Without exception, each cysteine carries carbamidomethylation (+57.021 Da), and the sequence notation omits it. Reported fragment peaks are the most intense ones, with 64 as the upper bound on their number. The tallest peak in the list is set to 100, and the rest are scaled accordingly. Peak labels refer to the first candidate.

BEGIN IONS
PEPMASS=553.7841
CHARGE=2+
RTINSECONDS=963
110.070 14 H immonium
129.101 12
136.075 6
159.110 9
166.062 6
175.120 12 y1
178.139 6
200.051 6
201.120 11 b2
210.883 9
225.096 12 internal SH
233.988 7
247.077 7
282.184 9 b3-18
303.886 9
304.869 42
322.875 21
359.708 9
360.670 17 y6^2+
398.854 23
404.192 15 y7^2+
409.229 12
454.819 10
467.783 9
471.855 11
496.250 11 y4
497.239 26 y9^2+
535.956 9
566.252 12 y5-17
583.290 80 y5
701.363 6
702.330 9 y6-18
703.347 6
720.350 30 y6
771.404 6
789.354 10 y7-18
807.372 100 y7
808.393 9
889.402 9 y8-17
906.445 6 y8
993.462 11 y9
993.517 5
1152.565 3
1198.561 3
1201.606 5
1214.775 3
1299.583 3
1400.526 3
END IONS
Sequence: ISVSHSSSFR
Chance of being right: 0.99
Other possibilities: none
Error: +1.8 ppm
Share of listed intensity explained: 60%

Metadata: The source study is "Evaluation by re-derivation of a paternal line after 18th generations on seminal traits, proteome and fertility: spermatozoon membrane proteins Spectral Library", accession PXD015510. Sample from Oryctolagus cuniculus cuniculus. Sample conditions: strain: paternal line R; material: spermatozoa. Protease for the digest: trypsin. Data were collected on TripleTOF 5600.